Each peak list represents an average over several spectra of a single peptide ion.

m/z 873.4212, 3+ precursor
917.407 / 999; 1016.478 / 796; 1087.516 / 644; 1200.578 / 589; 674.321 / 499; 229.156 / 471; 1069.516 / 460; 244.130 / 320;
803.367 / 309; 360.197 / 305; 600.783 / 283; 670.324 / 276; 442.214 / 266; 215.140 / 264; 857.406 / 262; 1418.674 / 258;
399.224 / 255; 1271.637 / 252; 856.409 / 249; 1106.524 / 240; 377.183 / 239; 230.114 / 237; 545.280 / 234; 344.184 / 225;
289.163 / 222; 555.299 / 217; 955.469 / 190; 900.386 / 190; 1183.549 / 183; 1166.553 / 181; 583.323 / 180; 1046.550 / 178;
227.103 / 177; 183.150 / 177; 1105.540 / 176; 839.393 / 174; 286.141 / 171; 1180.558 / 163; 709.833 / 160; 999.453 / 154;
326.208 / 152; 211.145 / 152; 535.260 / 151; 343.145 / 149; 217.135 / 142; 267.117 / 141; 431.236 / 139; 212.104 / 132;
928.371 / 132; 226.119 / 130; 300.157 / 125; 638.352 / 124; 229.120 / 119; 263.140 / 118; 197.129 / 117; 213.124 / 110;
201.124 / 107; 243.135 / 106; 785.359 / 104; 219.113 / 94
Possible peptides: {"PMNVIDWVNMFALAVNEENAAGGR": 0.99}
Protein's organism: Escherichia coli; Residues the ladder does not order: P1-N3, M10-F11, G22-R24
Peak labels: 289.163: y3+; 360.197: y4+; 431.236: y5+; 545.280: y6+; 674.321: y7+; 803.367: y8+; 917.407: y9+; 1016.478: y10+; 1087.516: y11+; 1271.637: y13+; 343.145: b3+; 442.214: b4+; 555.299: b5+; 670.324: b6+; 856.409: b7+; 955.469: b8+; 1069.516: b9+; 1418.674: b12+; 785.359: y8-H2O+; 900.386: y9-NH3+; 999.453: y10-NH3+; 535.260: y11-H2O++; 201.124: int(ID-CO); 219.113: int(FA); 229.120: int(ID); 857.406: b7+ isotope

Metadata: organism=Escherichia coli. The peptide ions were fragmented by HCD.